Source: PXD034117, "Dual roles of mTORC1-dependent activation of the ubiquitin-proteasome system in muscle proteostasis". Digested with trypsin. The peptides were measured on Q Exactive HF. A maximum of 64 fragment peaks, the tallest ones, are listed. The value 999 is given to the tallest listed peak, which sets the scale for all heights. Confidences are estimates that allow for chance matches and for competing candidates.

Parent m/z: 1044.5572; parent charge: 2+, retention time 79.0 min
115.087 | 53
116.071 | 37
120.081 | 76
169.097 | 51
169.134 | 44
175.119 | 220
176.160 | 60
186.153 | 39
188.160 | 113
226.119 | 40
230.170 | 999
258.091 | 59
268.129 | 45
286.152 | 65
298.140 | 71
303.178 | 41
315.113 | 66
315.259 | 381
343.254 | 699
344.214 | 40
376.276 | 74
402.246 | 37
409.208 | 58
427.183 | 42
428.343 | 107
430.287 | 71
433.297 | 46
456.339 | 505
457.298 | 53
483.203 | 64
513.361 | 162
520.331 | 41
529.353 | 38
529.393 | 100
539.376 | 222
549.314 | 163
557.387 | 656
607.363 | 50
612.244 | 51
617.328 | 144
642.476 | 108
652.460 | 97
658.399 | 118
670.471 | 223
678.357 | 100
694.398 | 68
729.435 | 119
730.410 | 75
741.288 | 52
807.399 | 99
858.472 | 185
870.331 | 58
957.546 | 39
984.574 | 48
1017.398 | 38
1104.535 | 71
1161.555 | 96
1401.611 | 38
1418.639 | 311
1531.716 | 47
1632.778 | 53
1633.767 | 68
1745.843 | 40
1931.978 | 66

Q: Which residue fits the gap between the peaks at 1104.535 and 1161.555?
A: Gap of 57.020 observed, consistent with residue mass 57.021 for glycine (G).

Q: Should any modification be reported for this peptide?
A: Yes. Modification list: a TMT 6/10/11-plex tag on the N-terminus and carbamidomethylation on C6.

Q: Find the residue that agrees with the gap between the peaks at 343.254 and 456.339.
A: Subtraction gives 113.085, which matches the residue mass of leucine or isoleucine (L/I) (113.084).

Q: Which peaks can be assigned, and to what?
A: 175.12 -> y1; 303.18 -> y2; 402.25 -> y3; 549.31 -> y4; 678.36 -> y5; 807.40 -> y6; 1104.54 -> y9; 1161.56 -> y10; 1418.64 -> y12; 1531.72 -> y13; 1632.78 -> y14; 1745.84 -> y15; 343.25 -> b1; 456.34 -> b2; 557.39 -> b3; 670.47 -> b4; 984.57 -> b7; 286.15 -> y2-17; 1401.61 -> y12-17; 539.38 -> b3-18; 652.46 -> b4-18; 315.26 -> a1; 428.34 -> a2; 529.39 -> a3; 642.48 -> a4; 169.10 -> int. PA; 226.12 -> int. GPA; 258.09 -> int. PC(+57.02); 298.14 -> int. PAE; 315.11 -> int. PC(+57.02)G; 427.18 -> int. PAEE; 483.20 -> int. PC(+57.02)GPA; 612.24 -> int. PC(+57.02)GPAE; 120.08 -> imm F; 230.17 -> tag ion

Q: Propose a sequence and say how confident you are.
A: (+229.16)-LLTLPC(+57.02)GPAEEEFVQR, probability 99%

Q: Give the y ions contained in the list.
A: y1, y2, y3, y4, y5, y6, y9, y10, y12, y13, y14 and y15.